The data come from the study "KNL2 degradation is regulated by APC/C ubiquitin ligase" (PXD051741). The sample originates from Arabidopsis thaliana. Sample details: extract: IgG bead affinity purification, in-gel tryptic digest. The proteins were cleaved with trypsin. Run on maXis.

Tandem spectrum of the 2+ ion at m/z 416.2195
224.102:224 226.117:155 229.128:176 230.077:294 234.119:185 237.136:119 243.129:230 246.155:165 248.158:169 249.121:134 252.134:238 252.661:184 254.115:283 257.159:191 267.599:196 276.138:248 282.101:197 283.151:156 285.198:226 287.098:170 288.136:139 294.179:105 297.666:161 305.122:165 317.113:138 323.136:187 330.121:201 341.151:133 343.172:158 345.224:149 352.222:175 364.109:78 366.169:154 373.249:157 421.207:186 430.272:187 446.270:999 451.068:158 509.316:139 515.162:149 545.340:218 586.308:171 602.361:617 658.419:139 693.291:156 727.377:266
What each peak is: y2 246.155; y3 345.224; y4 446.270; y5 545.340; y6 602.361; b2 230.077; b3 287.098; y2-NH3 229.128
Candidate: NDGVTVAR (confident)
Mods: none; Formula: C33H58N12O13; Precursor error: -0.2 ppm; Matched intensity: 30%; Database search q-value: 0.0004; Neutral mass: 830.424 Da; Termini: one end was not made by the enzyme; Residues the ladder does not order: N1-D2, A7-R8